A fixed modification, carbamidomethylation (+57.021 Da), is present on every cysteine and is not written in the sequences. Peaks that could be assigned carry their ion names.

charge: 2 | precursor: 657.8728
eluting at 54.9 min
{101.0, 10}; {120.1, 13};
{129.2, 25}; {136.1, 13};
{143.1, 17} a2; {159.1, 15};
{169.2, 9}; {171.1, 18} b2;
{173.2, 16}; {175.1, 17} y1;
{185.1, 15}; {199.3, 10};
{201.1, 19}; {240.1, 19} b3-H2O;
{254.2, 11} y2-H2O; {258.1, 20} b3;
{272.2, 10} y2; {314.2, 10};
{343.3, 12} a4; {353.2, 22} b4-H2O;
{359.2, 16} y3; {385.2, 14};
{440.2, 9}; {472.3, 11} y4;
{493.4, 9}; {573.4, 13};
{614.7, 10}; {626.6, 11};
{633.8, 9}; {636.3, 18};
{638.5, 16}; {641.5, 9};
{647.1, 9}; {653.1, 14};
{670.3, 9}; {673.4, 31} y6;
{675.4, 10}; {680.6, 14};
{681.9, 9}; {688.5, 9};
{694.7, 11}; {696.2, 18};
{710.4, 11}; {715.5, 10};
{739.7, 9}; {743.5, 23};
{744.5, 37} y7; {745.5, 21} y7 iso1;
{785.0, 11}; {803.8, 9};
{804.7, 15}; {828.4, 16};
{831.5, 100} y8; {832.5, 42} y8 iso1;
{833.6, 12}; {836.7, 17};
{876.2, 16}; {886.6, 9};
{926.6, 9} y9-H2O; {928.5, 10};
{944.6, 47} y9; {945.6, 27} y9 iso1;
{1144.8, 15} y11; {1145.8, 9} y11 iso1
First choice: VASLLSASNISPR, 0.99
Error: +0.6 ppm
Bonds covered: 10 of 12
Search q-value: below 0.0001
From protein: Pentatricopeptide repeat domain-containing protein (TGME49_263980, S8F543)
Protein positions: 2239-2251
Neutral mass: 1313.731 Da
Stretches of unproven order: V1-A2, S8-N9

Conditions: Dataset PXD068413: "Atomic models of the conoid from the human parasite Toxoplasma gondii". Material from Toxoplasma gondii was analysed. Proteolytic enzyme: trypsin. Note that the instrument was Orbitrap Eclipse. Fragment masses are of low resolution, good to about 0.5 m/z.